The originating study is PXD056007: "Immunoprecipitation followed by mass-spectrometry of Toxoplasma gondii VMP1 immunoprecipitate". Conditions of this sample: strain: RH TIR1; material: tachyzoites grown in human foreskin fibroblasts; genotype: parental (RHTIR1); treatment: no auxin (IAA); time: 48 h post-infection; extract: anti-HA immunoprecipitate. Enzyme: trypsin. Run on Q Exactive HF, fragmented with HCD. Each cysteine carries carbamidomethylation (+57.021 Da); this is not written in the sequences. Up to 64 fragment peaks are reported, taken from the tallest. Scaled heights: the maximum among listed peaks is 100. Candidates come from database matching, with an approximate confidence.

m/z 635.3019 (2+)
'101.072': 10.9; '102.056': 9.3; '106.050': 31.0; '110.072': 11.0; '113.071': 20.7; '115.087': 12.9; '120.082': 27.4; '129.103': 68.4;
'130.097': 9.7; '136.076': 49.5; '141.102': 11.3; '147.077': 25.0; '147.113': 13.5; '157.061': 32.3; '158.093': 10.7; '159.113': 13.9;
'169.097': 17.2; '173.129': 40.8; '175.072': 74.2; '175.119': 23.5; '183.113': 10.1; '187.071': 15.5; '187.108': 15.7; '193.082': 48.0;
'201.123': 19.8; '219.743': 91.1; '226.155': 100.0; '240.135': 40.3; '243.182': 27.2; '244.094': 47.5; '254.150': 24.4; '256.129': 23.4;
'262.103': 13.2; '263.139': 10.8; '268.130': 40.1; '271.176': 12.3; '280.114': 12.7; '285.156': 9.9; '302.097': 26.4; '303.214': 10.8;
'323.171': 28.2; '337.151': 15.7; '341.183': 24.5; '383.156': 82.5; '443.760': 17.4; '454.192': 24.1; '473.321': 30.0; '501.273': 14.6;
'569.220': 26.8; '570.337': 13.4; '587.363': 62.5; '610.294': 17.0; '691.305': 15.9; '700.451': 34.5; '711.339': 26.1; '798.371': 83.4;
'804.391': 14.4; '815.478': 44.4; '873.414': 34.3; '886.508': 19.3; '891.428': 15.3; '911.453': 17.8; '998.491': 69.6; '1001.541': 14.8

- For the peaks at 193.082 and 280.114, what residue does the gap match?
  With a residue mass of 87.032, serine (S) matches the gap of 87.032.

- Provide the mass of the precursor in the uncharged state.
  1268.589 Da, calculated as (m/z − 1.00728) × 2.

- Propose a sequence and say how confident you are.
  {"APSTYGGGLSVSSS": "99%"}

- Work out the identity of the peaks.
  106.050 -> y1 | 193.082 -> y2 | 280.114 -> y3 | 169.097 -> b2 | 256.129 -> b3 | 691.305 -> b8 | 804.391 -> b9 | 891.428 -> b10 | 175.072 -> y2-H2O | 262.103 -> y3-H2O | 873.414 -> b10-H2O | 141.102 -> a2 | 136.076 -> imm(Y)

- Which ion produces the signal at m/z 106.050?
  The peak at m/z 106.050 is the ion y1, which here means the last residue (S), charge 1+.

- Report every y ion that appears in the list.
  y1, y2 and y3.

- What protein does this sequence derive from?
  Keratin, type I cytoskeletal 14 (KRT14, P02533, Homo sapiens), residues 42 to 55.